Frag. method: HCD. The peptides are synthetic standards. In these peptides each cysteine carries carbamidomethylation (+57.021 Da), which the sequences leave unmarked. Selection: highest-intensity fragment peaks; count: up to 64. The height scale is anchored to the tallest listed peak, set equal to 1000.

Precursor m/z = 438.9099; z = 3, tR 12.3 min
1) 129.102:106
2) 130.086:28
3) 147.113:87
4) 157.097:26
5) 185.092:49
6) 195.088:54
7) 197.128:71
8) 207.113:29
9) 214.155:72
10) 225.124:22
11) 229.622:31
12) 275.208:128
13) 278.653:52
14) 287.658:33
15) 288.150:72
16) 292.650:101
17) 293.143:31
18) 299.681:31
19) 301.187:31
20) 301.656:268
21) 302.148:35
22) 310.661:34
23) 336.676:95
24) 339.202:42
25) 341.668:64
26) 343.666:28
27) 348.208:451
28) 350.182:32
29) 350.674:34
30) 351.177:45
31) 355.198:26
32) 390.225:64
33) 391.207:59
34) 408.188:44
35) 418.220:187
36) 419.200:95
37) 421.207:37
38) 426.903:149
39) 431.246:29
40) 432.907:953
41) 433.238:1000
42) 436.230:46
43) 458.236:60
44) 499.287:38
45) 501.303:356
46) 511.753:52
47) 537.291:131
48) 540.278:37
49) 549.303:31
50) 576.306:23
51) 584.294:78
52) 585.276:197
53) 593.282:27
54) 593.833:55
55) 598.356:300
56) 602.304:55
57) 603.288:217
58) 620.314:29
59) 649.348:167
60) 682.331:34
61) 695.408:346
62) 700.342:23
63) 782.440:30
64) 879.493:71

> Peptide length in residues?
Length: 12 residues.

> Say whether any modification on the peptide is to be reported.
No modification to report.

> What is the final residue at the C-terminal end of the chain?
That is lysine (K).

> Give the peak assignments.
129.102: y1-H2O, 130.086: y1-NH3, 147.113: y1, 157.097: PS-CO internal, 185.092: PS internal, 195.088: GH internal, 214.155: a2, 225.124: b2-NH3, 275.208: y2, 299.681: y5²⁺, 301.656: b6-H2O²⁺, 302.148: b6-NH3²⁺, 310.661: b6²⁺, 339.202: y6-H2O²⁺, 348.208: y6²⁺, 350.182: b7-H2O²⁺, 350.674: b7-NH3²⁺, 355.198: PEK internal, 418.220: b4-H2O, 419.200: b4-NH3, 421.207: PPPE internal, 431.246: y8-H2O²⁺, 432.907: precursor-H2O³⁺, 433.238: precursor-NH3³⁺, 436.230: b4, 501.303: y4, 511.753: b10-H2O²⁺, 537.291: y10²⁺, 549.303: PPPEK internal, 593.833: y11²⁺, 598.356: y5, 602.304: b6-H2O, 603.288: b6-NH3, 620.314: b6, 695.408: y6, 700.342: b7-NH3, 782.440: y7, 879.493: y8

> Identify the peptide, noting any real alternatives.
QIGHPSPPPEKK, very high